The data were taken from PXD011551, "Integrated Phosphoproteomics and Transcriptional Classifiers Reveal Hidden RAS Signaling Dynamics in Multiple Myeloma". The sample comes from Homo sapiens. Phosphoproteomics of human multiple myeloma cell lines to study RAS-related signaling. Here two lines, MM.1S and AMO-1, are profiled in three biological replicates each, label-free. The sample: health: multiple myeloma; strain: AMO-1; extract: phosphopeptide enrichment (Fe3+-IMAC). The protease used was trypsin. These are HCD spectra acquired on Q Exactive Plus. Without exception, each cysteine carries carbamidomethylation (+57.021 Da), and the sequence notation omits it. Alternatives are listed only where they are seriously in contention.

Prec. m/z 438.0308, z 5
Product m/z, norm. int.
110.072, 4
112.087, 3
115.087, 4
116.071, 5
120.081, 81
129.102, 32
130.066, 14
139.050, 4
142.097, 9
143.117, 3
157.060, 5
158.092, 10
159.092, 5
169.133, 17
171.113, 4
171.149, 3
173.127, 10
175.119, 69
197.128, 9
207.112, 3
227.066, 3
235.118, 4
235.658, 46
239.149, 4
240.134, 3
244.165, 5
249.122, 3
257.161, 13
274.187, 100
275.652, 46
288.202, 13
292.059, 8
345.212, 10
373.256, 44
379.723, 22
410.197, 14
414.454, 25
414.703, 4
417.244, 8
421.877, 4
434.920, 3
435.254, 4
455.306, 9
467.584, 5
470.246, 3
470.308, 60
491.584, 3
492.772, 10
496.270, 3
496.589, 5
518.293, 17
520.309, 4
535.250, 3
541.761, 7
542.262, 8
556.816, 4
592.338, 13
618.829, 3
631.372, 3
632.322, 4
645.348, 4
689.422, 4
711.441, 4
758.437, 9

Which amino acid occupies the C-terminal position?
That is arginine (R).

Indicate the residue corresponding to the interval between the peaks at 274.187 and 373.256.
Taking the difference yields 99.069, in agreement with valine (V), residue mass 99.068.

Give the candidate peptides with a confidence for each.
LGKRPHS(ph)PEKAFSSNPVVR [99%]

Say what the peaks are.
y1 175.119
y2 274.187
y3 373.256
y4 470.308
y4^2+ 235.658
b2 171.113
b4 455.306
b6 689.422
b6^2+ 345.212
b9^2+ 541.761
y1-NH3 158.092
y2-NH3 257.161
b7-H3PO4 758.437
b7-H3PO4^2+ 379.723
b9-H3PO4^2+ 492.772
b10-H3PO4^2+ 556.816
b11-H3PO4^2+ 592.338
b11-H2O^2+ 632.322
a2 143.117
internal-PV-CO 169.133
internal-PV 197.128
internal-PH 235.118
immonium H 110.072
immonium R-NH3 112.087
immonium F 120.081
b9^2+ M+1 542.262

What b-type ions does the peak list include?
b2, b4, b6 and b9.

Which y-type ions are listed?
y1, y2, y3 and y4.